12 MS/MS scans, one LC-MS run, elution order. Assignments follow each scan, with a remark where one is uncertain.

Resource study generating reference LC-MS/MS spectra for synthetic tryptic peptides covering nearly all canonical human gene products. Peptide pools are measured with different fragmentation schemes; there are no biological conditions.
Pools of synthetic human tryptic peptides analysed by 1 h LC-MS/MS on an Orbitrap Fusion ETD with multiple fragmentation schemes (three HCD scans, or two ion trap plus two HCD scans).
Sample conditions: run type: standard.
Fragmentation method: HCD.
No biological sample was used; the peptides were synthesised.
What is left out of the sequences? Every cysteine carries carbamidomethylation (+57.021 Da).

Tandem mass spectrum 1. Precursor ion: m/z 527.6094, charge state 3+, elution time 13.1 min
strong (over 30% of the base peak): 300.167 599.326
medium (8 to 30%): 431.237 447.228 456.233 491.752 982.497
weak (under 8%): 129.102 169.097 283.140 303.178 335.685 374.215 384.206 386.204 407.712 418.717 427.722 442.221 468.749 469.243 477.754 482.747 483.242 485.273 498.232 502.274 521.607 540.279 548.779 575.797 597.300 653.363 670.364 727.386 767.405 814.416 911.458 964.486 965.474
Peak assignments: 303.178 y3; 374.215 y4; 431.237 y5; 502.274 y6; 599.326 y7; 300.167 y7++; 670.364 y8; 335.685 y8++; 727.386 y9; 814.416 y10; 407.712 y10++; 548.779 y13++; 485.273 b5; 653.363 b7; 767.405 b8; 384.206 b8++; 427.722 b9++; 911.458 b10; 456.233 b10++; 982.497 b11; 491.752 b11++; 540.279 b12++; 575.797 b13++; 418.717 b9-H2O++; 447.228 b10-H2O++; 964.486 b11-H2O; 965.474 b11-NH3; 482.747 b11-H2O++; 483.242 b11-NH3++; 521.607 p-H2O+++; 169.097 internal AP; 283.140 internal PAN; 386.204 internal KGEA; 498.232 internal PANSGA
Rank 1: VKGEAPANSGAPAGAAGR
Match confidence: high
Mods: none; Molecular formula: C65H109N23O23; Cleavages seen: 10 of 17; Observed mass: 1579.806 Da

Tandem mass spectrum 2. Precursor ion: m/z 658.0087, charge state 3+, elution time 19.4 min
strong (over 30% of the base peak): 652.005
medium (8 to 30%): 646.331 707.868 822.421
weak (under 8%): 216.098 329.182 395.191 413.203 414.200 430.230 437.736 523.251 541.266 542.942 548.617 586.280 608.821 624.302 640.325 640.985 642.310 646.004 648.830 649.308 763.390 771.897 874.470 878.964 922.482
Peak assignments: 874.470 y8; 437.736 y8++; 608.821 y11++; 707.868 y13++; 771.897 y14++; 822.421 y15++; 548.617 y15+++; 878.964 y16++; 922.482 y17++; 216.098 b2; 329.182 b3; 430.230 b4; 648.830 y12-NH3++; 763.390 y14-NH3++; 413.203 b4-NH3; 541.266 b5-NH3; 642.310 b6-NH3; 652.005 p-H2O+++
Rank 1: QSLTQTPGREPSTSQVQK
Match confidence: fairly high
Mods: none; Molecular formula: C81H138N26O31; Cleavages seen: 7 of 17; Observed mass: 1971.004 Da

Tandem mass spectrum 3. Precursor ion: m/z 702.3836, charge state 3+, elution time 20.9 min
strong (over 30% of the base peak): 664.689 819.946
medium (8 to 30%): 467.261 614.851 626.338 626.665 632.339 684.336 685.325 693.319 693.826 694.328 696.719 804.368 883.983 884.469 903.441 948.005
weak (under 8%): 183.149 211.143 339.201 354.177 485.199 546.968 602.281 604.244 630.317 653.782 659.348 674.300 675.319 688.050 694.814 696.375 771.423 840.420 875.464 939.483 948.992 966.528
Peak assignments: 614.851 y10++; 771.423 y13++; 819.946 y14++; 883.983 y15++; 948.005 y16++; 632.339 y16+++; 664.689 y17+++; 211.143 b2; 339.201 b3; 467.261 b4; 875.464 y15-NH3++; 939.483 y16-NH3++; 183.149 a2; 696.375 p-H2O+++; 696.719 p-NH3+++; 354.177 internal PQQ
Rank 1: LPQQPPSEQRPHTAHLLR
Match confidence: fairly high
Mods: none; Molecular formula: C92H149N31O26; Cleavages seen: 6 of 17; Observed mass: 2104.129 Da

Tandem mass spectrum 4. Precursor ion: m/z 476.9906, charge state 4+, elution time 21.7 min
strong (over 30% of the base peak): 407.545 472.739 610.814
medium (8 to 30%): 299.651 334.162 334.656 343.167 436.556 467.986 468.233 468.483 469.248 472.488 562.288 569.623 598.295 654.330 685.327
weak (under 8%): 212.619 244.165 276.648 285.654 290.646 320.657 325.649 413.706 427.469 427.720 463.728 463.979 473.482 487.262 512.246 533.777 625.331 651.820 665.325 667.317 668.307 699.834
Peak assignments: 244.165 y2; 533.777 y10++; 610.814 y12++; 407.545 y12+++; 654.330 y13++; 436.556 y13+++; 598.295 b5; 299.651 b5++; 685.327 b6; 343.167 b6++; 290.646 b5-H2O++; 667.317 b6-H2O; 334.162 b6-H2O++; 334.656 b6-NH3++; 472.488 p-H2O++++; 472.739 p-NH3++++
Rank 1: ERSPQSPGGNICHLGAPK
Match confidence: fairly high
Mods: only the fixed ones; Molecular formula: C79H129N27O26S; Cleavages seen: 4 of 17; Observed mass: 1903.933 Da

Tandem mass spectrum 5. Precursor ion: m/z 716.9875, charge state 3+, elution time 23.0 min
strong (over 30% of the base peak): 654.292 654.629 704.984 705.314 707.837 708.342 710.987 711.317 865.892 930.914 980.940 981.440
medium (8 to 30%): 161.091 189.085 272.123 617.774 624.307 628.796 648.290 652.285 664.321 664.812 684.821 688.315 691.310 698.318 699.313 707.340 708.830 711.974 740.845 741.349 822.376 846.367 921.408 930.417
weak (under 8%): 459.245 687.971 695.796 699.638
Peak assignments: 459.245 y3; 617.774 y10++; 691.310 y11++; 740.845 y12++; 822.376 y13++; 865.892 y14++; 930.417 y15++; 980.940 y16++; 654.292 y16+++; 687.971 y17+++; 189.085 b2; 652.285 b11++; 695.796 b12++; 741.349 y6-H2O; 921.408 y15-H2O++; 272.123 b3-H2O; 161.091 a2; 710.987 p-H2O+++; 711.317 p-NH3+++; 654.629 y16+++ iso1; 930.914 y15++ iso1; 981.440 y16++ iso1
Rank 1: STTESYVFHNHSNADFHR
Match confidence: high
Mods: none; Molecular formula: C93H129N29O31; Cleavages seen: 11 of 17; Observed mass: 2147.941 Da

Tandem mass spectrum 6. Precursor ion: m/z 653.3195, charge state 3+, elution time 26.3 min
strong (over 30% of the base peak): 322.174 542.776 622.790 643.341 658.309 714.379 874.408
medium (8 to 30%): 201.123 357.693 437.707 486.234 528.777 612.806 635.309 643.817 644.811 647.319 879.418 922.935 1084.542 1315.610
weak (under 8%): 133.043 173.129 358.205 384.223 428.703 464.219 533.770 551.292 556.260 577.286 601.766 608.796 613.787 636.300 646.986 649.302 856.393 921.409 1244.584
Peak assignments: 358.205 y3; 643.341 y6; 322.174 y6++; 714.379 y7; 357.693 y7++; 879.418 y16++; 922.935 y17++; 201.123 b2; 874.408 b8; 437.707 b8++; 486.234 b9++; 1084.542 b10; 542.776 b10++; 1244.584 b11; 622.790 b11++; 1315.610 b12; 658.309 b12++; 856.393 b8-H2O; 428.703 b8-H2O++; 533.770 b10-H2O++; 613.787 b11-H2O++; 649.302 b12-H2O++; 173.129 a2; 647.319 p-H2O+++; 133.043 Imm-C(cam)
Rank 1: LSGNTHYTPLCAPTSPNK
Match confidence: fairly high
Mods: only the fixed ones; Molecular formula: C84H132N24O28S; Cleavages seen: 8 of 17; Observed mass: 1956.937 Da

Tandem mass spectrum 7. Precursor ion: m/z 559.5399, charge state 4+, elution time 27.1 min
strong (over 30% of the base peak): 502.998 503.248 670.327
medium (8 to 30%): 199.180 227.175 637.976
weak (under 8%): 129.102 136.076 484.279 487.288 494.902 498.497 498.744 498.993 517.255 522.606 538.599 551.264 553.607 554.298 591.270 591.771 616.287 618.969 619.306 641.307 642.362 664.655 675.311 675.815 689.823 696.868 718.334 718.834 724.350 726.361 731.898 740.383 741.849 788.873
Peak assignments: 522.606 y11+++; 618.969 y14+++; 637.976 y15+++; 502.998 y16++++; 227.175 b2; 199.180 a2; 503.248 y16++++ iso1; 619.306 y14+++ iso1
Rank 1: LLPGSSDWEQQRHQLERR
Match confidence: low
Observed mass: 2234.130 Da

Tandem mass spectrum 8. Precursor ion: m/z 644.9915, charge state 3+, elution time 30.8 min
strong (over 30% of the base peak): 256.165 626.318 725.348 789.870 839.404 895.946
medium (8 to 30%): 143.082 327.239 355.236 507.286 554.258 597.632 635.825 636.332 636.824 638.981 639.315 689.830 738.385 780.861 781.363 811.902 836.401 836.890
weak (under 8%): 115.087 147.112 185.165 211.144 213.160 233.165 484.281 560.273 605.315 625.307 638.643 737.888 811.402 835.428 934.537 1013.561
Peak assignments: 147.112 y1; 605.315 y5; 625.307 y10++; 689.830 y11++; 725.348 y12++; 789.870 y13++; 839.404 y14++; 895.946 y15++; 597.632 y15+++; 143.082 b2; 256.165 b3; 355.236 b4; 484.281 b5; 780.861 y13-H2O++; 781.363 y13-NH3++; 115.087 a2; 327.239 a4; 639.315 p-NH3+++; 185.165 internal LV-CO; 213.160 internal LV
Rank 1: AALVEAEKECNLELSEK
Match confidence: high
Mods: only the fixed ones; Molecular formula: C81H137N21O31S; Cleavages seen: 8 of 16; Observed mass: 1931.953 Da

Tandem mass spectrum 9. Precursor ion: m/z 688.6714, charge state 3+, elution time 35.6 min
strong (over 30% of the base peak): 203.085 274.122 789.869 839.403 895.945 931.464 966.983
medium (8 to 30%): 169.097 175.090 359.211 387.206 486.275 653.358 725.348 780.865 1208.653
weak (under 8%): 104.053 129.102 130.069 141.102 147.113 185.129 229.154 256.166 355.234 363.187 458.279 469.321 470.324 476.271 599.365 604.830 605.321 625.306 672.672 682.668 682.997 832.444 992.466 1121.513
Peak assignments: 147.113 y1; 363.187 y3; 476.271 y4; 832.444 y7; 992.466 y8; 1121.513 y9; 625.306 y10++; 725.348 y12++; 789.869 y13++; 839.403 y14++; 895.945 y15++; 931.464 y16++; 966.983 y17++; 203.085 b2; 274.122 b3; 387.206 b4; 486.275 b5; 129.102 y1-H2O; 130.069 y2-NH3++; 780.865 y13-H2O++; 175.090 a2; 359.211 a4; 458.279 a5; 682.668 p-H2O+++; 682.997 p-NH3+++; 185.129 internal AL; 256.166 internal AAL; 355.234 internal AALV; 104.053 Imm-M
Rank 1: MAALVEAEKECNLELSEK
Match confidence: high
Mods: only the fixed ones; Molecular formula: C86H146N22O32S2; Cleavages seen: 13 of 17; Observed mass: 2062.992 Da

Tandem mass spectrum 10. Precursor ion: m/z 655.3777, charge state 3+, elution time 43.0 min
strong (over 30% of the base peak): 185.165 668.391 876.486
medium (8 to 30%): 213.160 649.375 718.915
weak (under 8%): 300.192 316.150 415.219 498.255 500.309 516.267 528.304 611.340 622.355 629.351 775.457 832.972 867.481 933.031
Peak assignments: 668.391 y12++; 718.915 y13++; 775.457 y14++; 832.972 y15++; 876.486 y16++; 933.031 y17++; 622.355 y17+++; 213.160 b2; 300.192 b3; 415.219 b4; 528.304 b5; 629.351 b6; 867.481 y16-H2O++; 611.340 b6-H2O; 185.165 a2; 500.309 a5; 649.375 p-H2O+++; 316.150 internal ISD
Rank 1: VISDLTPVSELPLTARPR
Match confidence: fairly high
Mods: none; Molecular formula: C87H150N24O27; Cleavages seen: 6 of 17; Observed mass: 1963.111 Da

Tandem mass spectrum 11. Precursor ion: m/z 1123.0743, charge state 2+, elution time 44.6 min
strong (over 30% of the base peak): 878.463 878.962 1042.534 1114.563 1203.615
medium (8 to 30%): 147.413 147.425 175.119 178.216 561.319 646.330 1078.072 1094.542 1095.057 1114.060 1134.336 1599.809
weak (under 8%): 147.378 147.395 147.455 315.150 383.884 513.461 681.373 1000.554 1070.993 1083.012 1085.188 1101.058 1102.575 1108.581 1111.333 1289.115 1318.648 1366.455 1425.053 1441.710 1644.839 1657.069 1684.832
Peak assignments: 175.119 y1; 561.319 y4; 1203.615 y10; 1318.648 y11; 1599.809 y14; 878.463 y15++; 646.330 b5; 1042.534 b9; 1684.832 b15; 1114.060 p-H2O++; 1114.563 p-NH3++; 878.962 y15++ iso1
Rank 1: FLNDRPAIDALQNSECLIR
Match confidence: fairly high
Mods: only the fixed ones; Molecular formula: C96H157N29O31S; Cleavages seen: 6 of 18; Observed mass: 2244.134 Da

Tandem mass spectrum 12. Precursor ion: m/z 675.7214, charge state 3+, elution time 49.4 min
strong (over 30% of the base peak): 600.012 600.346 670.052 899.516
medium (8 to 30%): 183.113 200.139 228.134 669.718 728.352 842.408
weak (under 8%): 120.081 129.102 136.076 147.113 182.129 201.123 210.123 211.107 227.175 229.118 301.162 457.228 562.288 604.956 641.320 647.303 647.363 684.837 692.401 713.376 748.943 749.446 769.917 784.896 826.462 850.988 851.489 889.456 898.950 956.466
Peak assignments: 147.113 y1; 692.401 y12++; 748.943 y13++; 850.988 y15++; 899.516 y16++; 600.012 y16+++; 228.134 b2; 129.102 y1-H2O; 210.123 b2-H2O; 211.107 b2-NH3; 200.139 a2; 669.718 p-H2O+++; 670.052 p-NH3+++; 227.175 internal LL; 120.081 Imm-F; 600.346 y16+++ iso1; 749.446 y13++ iso1; 851.489 y15++ iso1
Rank 1: QVPGFLQLGREDQIALLK
Match confidence: fairly high
Mods: none; Molecular formula: C92H153N25O26; Cleavages seen: 5 of 17; Observed mass: 2024.142 Da